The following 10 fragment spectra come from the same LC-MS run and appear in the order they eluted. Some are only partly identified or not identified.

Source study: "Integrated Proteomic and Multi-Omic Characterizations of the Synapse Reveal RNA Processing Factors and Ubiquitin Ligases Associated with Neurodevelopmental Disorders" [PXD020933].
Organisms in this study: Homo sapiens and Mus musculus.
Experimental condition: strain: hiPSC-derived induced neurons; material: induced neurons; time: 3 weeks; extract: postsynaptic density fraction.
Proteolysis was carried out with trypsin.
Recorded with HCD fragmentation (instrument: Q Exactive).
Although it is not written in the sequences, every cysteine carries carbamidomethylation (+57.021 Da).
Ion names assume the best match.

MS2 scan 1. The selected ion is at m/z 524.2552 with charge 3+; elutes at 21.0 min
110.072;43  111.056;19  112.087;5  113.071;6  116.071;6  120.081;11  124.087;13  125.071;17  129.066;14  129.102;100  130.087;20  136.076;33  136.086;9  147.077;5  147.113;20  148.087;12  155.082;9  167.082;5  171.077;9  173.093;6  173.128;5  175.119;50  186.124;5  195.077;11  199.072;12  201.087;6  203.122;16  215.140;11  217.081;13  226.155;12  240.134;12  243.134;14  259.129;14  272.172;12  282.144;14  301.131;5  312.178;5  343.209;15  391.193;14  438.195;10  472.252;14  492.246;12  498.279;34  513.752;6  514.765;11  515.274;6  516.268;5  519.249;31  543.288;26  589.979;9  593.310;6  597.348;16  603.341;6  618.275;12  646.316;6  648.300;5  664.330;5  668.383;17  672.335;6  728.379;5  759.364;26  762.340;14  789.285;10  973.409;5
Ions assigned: y1 +R (175.119); y2 +H (312.178); y4 +SV (498.279); y5 +V (597.348); y6 +A (668.383); b7 (789.285); b9 +LA (973.409); y11-NH3++ (646.316); a2 (147.077); immonium H (110.072); immonium R-NH3 (112.087)
Potential peptides: {"SSSEHCTLAVSVHR with an M+1 precursor": "highly likely"}
Chemical formula: C63H104N22O23S
Monoisotopic mass: 1568.7365 Da
Bonds covered: 6 of 13

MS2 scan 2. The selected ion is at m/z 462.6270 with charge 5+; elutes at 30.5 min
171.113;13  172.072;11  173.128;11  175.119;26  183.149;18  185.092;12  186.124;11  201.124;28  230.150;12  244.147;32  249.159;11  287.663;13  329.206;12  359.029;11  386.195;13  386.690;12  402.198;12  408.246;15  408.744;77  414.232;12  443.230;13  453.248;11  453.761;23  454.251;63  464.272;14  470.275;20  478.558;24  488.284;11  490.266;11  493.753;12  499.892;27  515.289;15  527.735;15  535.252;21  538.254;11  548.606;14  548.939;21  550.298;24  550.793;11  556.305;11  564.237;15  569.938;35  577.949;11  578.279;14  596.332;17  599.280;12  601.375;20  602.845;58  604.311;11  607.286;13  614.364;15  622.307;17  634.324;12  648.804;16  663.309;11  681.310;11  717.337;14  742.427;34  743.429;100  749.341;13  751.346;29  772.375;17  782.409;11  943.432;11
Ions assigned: y4 (535.252); y5 +V (634.324); y6++ +H (386.195); y8 +GD (943.432); y11++ +AAQ (607.286); y13++ +HM[Oxidation] (749.341); y13+++ (499.892); y15+++ +PL (569.938); b2 +TK (230.150); b4 +N[Deamidated]G (402.198); b5 +L (515.289); y9-NH3++ (527.735); y13-CH4SO++ (717.337)
Potential peptides: {"TKN[Deamidated]GLSPLHM[Oxidation]AAQGDHVECVK": "about even"}

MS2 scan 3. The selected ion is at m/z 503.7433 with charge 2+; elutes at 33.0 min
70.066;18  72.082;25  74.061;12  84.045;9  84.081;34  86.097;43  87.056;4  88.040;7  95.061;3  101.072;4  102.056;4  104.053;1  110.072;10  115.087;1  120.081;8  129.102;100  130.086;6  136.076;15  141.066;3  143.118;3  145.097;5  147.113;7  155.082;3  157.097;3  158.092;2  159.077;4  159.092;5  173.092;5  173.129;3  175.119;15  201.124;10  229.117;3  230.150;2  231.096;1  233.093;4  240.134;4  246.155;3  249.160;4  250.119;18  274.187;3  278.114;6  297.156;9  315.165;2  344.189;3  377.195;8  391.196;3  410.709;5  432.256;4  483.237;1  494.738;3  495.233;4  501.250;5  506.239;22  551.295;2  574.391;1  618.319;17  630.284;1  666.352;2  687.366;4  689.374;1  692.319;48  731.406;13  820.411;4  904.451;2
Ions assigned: y1 +R (175.119); y2 +A (246.155); y3 +M (377.195); y4 +E (506.239); y5 +W (692.319); y6 +K (820.411); y6++ (410.709); b3 +[Formyl]-GTK (315.165); b4 +W (501.250); b5 +E (630.284); y1-NH3 (158.092); b3-H2O (297.156); b4-H2O (483.237); a2 (159.077); prec-H2O++ (494.738); prec-NH3++ (495.233); immonium T (74.061); immonium E-H2O (84.045); immonium K-NH3 (84.081); immonium E (102.056); immonium M (104.053); immonium W (159.092)
Potential peptides: {"[Formyl]-GTKWEMAR": "more likely than not", "GT[Formyl]KWEMAR": "less likely"}
The site of the modification is ambiguous.

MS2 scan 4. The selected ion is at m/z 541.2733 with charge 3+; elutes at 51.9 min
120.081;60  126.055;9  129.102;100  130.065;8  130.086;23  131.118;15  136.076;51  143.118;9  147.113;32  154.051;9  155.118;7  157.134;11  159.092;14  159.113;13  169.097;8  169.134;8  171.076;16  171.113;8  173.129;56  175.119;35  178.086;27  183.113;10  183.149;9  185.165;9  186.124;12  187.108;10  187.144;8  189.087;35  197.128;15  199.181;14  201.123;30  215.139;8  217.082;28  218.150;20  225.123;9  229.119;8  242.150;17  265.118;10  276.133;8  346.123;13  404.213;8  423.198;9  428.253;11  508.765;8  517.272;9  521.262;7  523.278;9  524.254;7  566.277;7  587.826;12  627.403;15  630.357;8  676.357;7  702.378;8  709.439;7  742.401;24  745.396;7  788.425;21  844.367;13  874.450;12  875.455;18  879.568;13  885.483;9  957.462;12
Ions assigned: y1 +K (147.113); y5 (521.262); y9 (957.462); b2 +LQ (242.150); y1-H2O (129.102); y1-NH3 (130.086); y2-H2O (186.124); y2-NH3 (187.108); b2-NH3 (225.123); immonium F (120.081)
Potential peptides: {"LQFFQIGEHTSEGK with an M+1 precursor": "highly likely"}
Chemical formula: C73H109N19O23
Monoisotopic mass: 1619.7944 Da
Bonds covered: 4 of 13

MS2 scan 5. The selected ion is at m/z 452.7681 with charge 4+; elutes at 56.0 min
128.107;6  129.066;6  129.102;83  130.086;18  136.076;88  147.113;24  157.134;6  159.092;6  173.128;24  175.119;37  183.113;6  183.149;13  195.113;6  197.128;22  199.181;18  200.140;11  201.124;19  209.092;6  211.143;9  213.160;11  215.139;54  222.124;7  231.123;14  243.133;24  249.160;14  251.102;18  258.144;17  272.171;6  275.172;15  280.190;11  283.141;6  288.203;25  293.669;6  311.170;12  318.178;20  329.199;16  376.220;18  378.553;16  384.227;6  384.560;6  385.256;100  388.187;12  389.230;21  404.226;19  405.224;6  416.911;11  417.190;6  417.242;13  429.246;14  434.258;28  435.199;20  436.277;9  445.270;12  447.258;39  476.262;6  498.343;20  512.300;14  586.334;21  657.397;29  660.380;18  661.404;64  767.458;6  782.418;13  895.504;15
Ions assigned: y1 +K (147.113); y2 +Q (275.172); y3 +T (376.220); y4 +A (447.258); y6 +PL (657.397); y6++ (329.199); b5++ (318.178); b6 +F (782.418); b7 +L (895.504); b8++ +K (512.300); b9+++ +Q (384.560); b10+++ +P (416.911); b13++ +LAT (767.458); y1-H2O (129.102); y1-NH3 (130.086); y2-NH3 (258.144); y4-H2O (429.246); y7-H2O++ (384.227); b3-H2O (389.230); b10+++ iso1 (417.242)
Potential peptides: {"[Formyl]-LKHLDFLKQPLATQK": "more likely than not", "LK[Formyl]HLDFLKQPLATQK": "less likely"}
The site of the modification is ambiguous.

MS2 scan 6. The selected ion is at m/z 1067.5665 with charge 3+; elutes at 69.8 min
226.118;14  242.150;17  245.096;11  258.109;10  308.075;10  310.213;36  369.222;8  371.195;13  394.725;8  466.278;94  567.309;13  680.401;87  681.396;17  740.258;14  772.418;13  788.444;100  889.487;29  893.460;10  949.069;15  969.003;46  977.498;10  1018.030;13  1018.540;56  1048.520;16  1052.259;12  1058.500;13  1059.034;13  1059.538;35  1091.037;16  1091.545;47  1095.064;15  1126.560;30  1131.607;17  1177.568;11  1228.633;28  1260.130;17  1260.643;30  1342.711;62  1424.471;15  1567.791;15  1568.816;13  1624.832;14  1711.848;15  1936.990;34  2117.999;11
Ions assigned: y3 +PPR (369.222); y4 +P (466.278); y7 +PPQ (788.444); y7++ (394.725); y8 +T (889.487); y9 +E (1018.540); y10 +L (1131.607); y12 +PN (1342.711); y15 +GPQ (1624.832); y16 +S (1711.848); y18 +PQ (1936.990); y18++ (969.003); y20++ +PM[Oxidation] (1091.037); y21++ +A (1126.560); y24++ +PVA (1260.130); b2 +LQ (242.150); b3 +E (371.195); b6 +PLV (680.401); y11-NH3 (1228.633); PQ internal (226.118); PM[Oxidation] internal (245.096); QE internal (258.109); PLV internal (310.213); y20++ iso1 (1091.545)
Potential peptides: {"LQEPLVPVAAPM[Oxidation]PQSGPQPNLETPPQPPPR with an M+2 precursor": "almost certain"}
Chemical formula: C143H228N38O43S
Monoisotopic mass: 3197.6543 Da
Bonds covered: 15 of 29

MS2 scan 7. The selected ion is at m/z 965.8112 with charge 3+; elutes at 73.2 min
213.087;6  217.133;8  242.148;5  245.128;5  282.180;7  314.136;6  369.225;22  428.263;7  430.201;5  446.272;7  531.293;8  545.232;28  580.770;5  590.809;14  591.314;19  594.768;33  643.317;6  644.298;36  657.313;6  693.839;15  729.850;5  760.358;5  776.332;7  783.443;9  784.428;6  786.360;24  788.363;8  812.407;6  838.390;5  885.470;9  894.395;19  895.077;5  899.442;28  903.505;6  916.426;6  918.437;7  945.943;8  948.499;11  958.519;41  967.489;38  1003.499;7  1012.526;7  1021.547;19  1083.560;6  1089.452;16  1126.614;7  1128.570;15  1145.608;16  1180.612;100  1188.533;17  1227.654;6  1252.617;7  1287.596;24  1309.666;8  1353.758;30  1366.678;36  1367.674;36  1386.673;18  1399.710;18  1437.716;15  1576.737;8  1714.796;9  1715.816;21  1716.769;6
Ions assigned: y3 +PPR (369.225); y5 +CQ (657.313); y6 +E (786.360); y7 +L (899.442); y8 +I (1012.526); y9 +A (1083.560); y10 +P (1180.612); y10++ (590.809); y11 +E (1309.666); y12 +G (1366.678); y13 +A (1437.716); b6 (776.332); b9 +PTD (1089.452); b9++ (545.232); b10 +V (1188.533); b10++ (594.768); b11 +V (1287.596); b11++ (644.298); b12 +V (1386.673); b12++ (693.839); b16 (1714.796); VAA internal (242.148); PAI internal (282.180); PTD internal (314.136); y10++ iso1 (591.314); y12 iso1 (1367.674)
Potential peptides: {"DDFRQNPTDVVVAAGEPAILECQPPR with an M+1 precursor": "almost certain"}
Chemical formula: C124H196N36O42S
Monoisotopic mass: 2893.4029 Da
Bonds covered: 15 of 25

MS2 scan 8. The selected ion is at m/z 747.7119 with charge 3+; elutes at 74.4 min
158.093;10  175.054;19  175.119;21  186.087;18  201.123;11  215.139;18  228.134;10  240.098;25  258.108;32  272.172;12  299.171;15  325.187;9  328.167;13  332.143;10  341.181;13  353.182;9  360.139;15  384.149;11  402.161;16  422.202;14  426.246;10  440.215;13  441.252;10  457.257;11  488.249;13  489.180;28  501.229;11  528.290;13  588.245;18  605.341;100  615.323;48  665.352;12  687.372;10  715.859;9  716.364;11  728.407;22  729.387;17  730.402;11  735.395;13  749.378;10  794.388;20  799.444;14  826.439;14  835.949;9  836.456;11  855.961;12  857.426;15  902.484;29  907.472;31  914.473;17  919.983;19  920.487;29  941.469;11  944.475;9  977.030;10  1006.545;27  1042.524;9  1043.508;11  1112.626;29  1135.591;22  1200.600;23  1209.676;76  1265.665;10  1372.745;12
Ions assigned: y1 +R (175.119); y2 +P (272.172); y4 +AN (457.257); y5 +A (528.290); y6 +S (615.323); y7 +I (728.407); y8 +A (799.444); y9 +D (914.473); y10 +Q (1042.524); y12 +GT (1200.600); b2 +NA (186.087); b4 +SE (402.161); b5 +V (501.229); b9 (941.469); b4-H2O (384.149); a2 (158.093); VPM internal (328.167); PMVL internal (441.252)
Potential peptides: {"NASEVPMVLVGTQDAISAANPR with an M+1 precursor": "about even", "NASEVPMVLVGTQ[Deamidated]DAISAANPR": "less likely"}
A deamidated peptide is hard to tell from a heavier isotope of the unmodified one.

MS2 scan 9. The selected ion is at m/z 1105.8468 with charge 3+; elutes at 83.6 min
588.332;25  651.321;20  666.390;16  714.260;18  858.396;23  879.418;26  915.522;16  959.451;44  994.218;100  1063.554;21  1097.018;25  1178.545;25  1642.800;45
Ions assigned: y5 (588.332); y8 +DVI (915.522); y15 (1642.800); y16++ +D (879.418); y21++ (1178.545); b8 (858.396); b9 +T (959.451)
Potential peptides: {"ASDPNM[Oxidation]LLTPQEEDDPEGDTEVDVIAEQLK with an M+1 precursor": "about even"}

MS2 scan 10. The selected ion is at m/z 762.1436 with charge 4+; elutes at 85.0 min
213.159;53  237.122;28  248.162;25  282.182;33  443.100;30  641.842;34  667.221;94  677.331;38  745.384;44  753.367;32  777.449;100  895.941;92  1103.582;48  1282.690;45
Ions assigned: y2 +TK (248.162); y7 (777.449); y12 (1282.690); y12++ (641.842); y16++ (895.941); b2 +VL (213.159); PAL internal (282.182)
Potential peptides: {"VLYPALGPDGSALFDM[Oxidation]VPHAAEPGYLVTK with an M+1 precursor": "about even"}